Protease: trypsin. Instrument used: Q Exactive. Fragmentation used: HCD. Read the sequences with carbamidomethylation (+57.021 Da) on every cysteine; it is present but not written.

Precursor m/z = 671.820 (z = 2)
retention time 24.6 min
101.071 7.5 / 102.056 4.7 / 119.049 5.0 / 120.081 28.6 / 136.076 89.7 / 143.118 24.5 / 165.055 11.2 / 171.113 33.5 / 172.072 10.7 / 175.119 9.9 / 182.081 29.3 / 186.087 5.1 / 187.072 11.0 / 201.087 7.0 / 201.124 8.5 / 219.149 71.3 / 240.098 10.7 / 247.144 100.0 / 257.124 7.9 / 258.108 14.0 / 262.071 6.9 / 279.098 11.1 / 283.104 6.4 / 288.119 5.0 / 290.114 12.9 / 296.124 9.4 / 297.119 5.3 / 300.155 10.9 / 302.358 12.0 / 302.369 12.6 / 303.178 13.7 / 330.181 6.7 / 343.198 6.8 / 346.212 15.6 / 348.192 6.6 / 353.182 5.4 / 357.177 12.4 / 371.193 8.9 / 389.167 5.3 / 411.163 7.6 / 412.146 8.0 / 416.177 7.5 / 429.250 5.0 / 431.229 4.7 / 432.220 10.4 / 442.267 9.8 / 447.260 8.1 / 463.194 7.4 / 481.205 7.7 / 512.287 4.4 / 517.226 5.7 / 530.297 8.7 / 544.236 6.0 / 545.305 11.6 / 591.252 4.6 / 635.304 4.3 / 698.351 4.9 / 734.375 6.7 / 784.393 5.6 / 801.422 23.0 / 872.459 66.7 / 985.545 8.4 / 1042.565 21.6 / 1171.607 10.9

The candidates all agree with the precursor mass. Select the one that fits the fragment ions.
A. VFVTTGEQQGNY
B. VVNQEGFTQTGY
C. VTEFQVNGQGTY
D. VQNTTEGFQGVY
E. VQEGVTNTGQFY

A
Counting the matched b and y ions gives 7 for A, 1 for B, 2 for C, 1 for D and 2 for E.

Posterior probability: 0.99
Marked peaks:
b(2)	247.144
Imm-Y	136.076
a(2)	219.149
y(1)	182.081
Imm-F	120.081
b(3)	346.212
EQ internal	258.108
y(2)-17	279.098
GE internal	187.072
EQ-18 internal	240.098
GN internal	172.072
y(2)	296.124
b(5)-18	530.297
VT internal	201.124
b(4)	447.260
QQ internal	257.124
y(4)	481.205
Imm-Q	101.071
TGEQ internal	416.177
y(4)-18	463.194
FVT-18 internal	330.181
b(7)	734.375
FVT internal	348.192
TTGE internal	389.167
QG internal	186.087
TGE internal	288.119
b(4)-18	429.250
Imm-E	102.056